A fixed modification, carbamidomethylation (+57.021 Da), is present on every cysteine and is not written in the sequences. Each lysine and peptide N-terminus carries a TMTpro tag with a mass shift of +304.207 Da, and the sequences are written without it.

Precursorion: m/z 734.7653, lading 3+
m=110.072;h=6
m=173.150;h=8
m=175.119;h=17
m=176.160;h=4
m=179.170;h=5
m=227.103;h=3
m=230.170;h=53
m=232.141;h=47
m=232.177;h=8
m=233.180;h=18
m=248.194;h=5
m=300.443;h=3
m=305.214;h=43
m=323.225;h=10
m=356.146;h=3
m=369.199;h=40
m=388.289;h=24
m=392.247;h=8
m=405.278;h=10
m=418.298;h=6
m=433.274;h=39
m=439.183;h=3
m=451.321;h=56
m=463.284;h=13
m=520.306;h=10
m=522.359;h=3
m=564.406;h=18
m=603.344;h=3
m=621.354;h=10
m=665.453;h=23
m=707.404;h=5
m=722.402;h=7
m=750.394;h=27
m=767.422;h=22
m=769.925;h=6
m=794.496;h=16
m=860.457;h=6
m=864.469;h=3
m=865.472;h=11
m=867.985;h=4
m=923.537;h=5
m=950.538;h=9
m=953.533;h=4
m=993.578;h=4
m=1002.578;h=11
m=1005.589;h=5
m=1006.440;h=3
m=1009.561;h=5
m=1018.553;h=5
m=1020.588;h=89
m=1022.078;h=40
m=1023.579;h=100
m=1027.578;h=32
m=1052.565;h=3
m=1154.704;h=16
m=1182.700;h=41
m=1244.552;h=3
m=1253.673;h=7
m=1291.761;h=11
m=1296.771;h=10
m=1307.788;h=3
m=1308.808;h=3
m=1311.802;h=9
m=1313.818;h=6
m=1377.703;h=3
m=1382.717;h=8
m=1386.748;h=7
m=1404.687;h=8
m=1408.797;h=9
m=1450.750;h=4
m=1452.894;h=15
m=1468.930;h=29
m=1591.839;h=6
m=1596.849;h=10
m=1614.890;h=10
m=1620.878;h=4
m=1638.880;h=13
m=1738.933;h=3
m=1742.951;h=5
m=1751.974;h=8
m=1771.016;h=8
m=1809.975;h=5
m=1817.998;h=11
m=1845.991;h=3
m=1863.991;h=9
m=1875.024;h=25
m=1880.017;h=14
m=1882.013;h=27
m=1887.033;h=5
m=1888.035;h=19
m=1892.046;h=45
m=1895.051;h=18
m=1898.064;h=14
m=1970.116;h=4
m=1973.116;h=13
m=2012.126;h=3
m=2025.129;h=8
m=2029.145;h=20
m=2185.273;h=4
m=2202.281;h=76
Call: QSTEKPEETLK
Certainty: very high
Modifications: only the fixed ones; Chemical formula: C78[13C]21H167N17[15N]6O31; Monoisotopic mass: 2201.2725 Da; Share of listed intensity explained: 36%; Backbone bonds with an ion: 10 of 10; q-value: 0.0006; Source protein: A-kinase anchor protein 12 (AKAP12, Q02952); Location: 234-244; Protein's organism: Homo sapiens; Precursor neutral mass: 2201.274 Da
Peak labels:
mz,ion
305.214,cleaved tag
356.146,int PEE
405.278,a1+
433.274,b1+
451.321,y1+
520.306,b2+
564.406,y2+
603.344,b3-H2O+
621.354,b3+
665.453,y3+
722.402,a4+
750.394,b4+
794.496,y4+
923.537,y5+
1002.578,y6-H2O+
1020.588,y6+
1154.704,a5+
1182.700,b5+
1408.797,b7+
1452.894,y7+
1620.878,b9-H2O+
1638.880,b9+
1751.974,b10+
2202.281,prec+

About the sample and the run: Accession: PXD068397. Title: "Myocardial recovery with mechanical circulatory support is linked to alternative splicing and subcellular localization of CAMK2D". The sample was prepared from Homo sapiens. The proteins underwent trypsin digestion. Acquisition instrument: Q Exactive HF-X. Peaks come from MaxQuant's processed lists, in which most multiply charged fragments are given as 1+.